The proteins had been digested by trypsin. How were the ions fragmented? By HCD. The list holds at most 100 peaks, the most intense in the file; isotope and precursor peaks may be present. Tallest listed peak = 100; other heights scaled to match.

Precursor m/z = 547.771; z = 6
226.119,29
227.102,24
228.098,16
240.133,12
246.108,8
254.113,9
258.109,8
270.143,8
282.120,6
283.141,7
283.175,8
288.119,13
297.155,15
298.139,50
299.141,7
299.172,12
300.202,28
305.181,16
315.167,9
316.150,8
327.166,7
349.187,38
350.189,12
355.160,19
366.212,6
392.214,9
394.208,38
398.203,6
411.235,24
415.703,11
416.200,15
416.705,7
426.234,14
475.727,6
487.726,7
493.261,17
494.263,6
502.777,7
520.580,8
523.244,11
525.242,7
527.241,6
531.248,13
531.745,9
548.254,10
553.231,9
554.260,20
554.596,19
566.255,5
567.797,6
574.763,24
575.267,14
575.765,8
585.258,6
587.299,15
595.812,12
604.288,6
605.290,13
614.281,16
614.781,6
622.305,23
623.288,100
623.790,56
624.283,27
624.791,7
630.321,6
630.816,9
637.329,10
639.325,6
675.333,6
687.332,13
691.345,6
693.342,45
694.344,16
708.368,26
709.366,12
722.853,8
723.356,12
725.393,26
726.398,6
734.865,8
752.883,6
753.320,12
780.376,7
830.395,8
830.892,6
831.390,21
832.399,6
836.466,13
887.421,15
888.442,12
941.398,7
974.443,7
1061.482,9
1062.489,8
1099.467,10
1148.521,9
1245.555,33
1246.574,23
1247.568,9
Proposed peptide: KGPQPEAKPAEGSSGTVTDAKPSSSGHAETSSAK (confidence 99%)
PTMs: none
Molecular formula: C135H221N41O54
Calculated mass: 3280.5808 Da
Measured neutral mass: 3280.582 Da
Order taken from the database: K1-P3, P5-E6, P9-A10, E11-G12, S14-V17, S32-K34
Ions assigned: int(PQ) (226.119) | int(PE) (227.102) | int(SGT-H2O) (228.098) | int(SGT) (246.108) | int(AEG) (258.109) | int(SGH) (282.120) | int(GPQ) (283.141) | b3 (283.175) | int(TDA) (288.119) | int(PEA) (298.139) | int(PEA) iso1 (299.141) | y3 (305.181) | int(DAK) (315.167) | int(VTD) (316.150) | int(QPE) (355.160) | y4 (392.214) | b4-NH3 (394.208) | b4 (411.235) | y8++ (415.703) | int(PEAK) (426.234) | y10++ (487.726) | y5 (493.261) | y5 iso1 (494.263) | b10++ (502.777) | y16+++ (520.580) | y11++ (531.248) | y11++ iso1 (531.745) | int(PSSSGH) (553.231) | y17+++ (554.260) | y17+++ iso1 (554.596) | y12-NH3++ (566.255) | y12++ (574.763) | y12++ iso1 (575.267) | y12++ iso2 (575.765) | b12-NH3++ (587.299) | b12++ (595.812) | y6-H2O (604.288) | y13-H2O++ (614.281) | y13-H2O++ iso1 (614.781) | y6 (622.305) | y13++ (623.288) | y13++ iso1 (623.790) | b13-H2O++ (630.321) | b13-NH3++ (630.816) | b6 (637.329) | b13++ (639.325) | y7-H2O (675.333) | y14++ (687.332) | b7-NH3 (691.345) | y7 (693.342) | y7 iso1 (694.344) | b7 (708.368) | b7 iso1 (709.366) | y15++ (722.853) | y15++ iso1 (723.356) | b16-H2O++ (752.883) | y16++ (780.376) | y8 (830.395) | b8 (836.466) | y9 (887.421) | y10 (974.443) | y11 (1061.482) | y11 iso1 (1062.489) | y12 (1148.521) | y13 (1245.555)